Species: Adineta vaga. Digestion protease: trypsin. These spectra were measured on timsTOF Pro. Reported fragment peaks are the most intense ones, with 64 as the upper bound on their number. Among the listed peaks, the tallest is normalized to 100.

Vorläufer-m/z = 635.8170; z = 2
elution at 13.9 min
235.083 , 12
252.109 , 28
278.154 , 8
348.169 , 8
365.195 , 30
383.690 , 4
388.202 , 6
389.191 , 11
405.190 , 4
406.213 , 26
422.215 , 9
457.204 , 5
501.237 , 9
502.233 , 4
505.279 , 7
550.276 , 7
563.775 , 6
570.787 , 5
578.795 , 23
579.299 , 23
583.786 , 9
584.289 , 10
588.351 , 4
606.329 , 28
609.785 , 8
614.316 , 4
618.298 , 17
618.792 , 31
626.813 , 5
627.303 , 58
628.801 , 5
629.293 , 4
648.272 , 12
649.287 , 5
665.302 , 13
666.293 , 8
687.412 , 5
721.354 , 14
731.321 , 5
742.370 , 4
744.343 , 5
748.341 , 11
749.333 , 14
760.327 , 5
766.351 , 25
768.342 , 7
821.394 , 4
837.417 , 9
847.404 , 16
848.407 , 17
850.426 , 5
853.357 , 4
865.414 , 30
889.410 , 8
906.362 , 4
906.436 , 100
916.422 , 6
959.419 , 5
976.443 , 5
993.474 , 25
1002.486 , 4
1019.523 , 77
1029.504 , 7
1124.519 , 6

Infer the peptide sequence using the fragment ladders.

Precursor record: m/z 635.8170 | charge 2+ | neutral mass 1269.619 Da.

y series, C-terminal residue first, counted from water plus a proton (19.018):
y2 278.154: +259.136 = maybe K + M; order not shown
y3 406.213: +128.059 = Q
y4 505.279: +99.066 = V
y5 606.329: +101.050 = T
y6 721.354: +115.025 = D
y8 906.436: +185.082 = maybe A + N, or G + Q; order not shown
y9 1019.523: +113.087 = L/I
Last y ion to MH+: 251.10 = maybe H + N; order not shown

Take a proton (1.007) as the start and read the b series from the N-terminus:
b2 252.109: +251.102 = maybe H + N; order not shown
b3 365.195: +113.086 = L/I
b4 422.215: +57.020 = G
b5 550.276: +128.061 = Q
b6 665.302: +115.026 = D
b7 766.351: +101.049 = T
b8 865.414: +99.063 = V
b9 993.474: +128.060 = Q
b10 1124.519: +131.045 = M
Last b -> MH+ - H2O (whole peptide): 128.10 = K

Together the steps give [251.102]LGQDTVQMK, with each open stretch written as its mass. L is written for L/I.

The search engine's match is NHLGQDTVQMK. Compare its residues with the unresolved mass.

- NH: calculated 251.102, observed 251.102
Its calculated mass is 1269.614 Da, and the precursor gives 1269.619.

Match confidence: very high, 99%
Explained peaks: y8 at 906.436 | y9 at 1019.523 | prec-NH3++ at 627.303 | b3 at 365.195 | b8 at 865.414 | y5 at 606.329 | b2 at 252.109 | y3 at 406.213 | b9 at 993.474 | b7 at 766.351 | y10++ 13C at 579.299 | y10++ at 578.795 | b8-H2O 13C at 848.407 | b8-H2O at 847.404 | y6 at 721.354 | b7-NH3 at 749.333 | b6 at 665.302 | b2-NH3 at 235.083 | b6-NH3 at 648.272 | y3-NH3 at 389.191 | b7-H2O at 748.341 | b4 at 422.215 | b3-NH3 at 348.169 | y2 at 278.154 | y8-NH3 at 889.410 | y4 at 505.279 | b5 at 550.276 | b10 at 1124.519 | y3-H2O at 388.202 | prec-H2O++ at 626.813 | b9-NH3 at 976.443 | y9-NH3 at 1002.486 | b4-NH3 at 405.190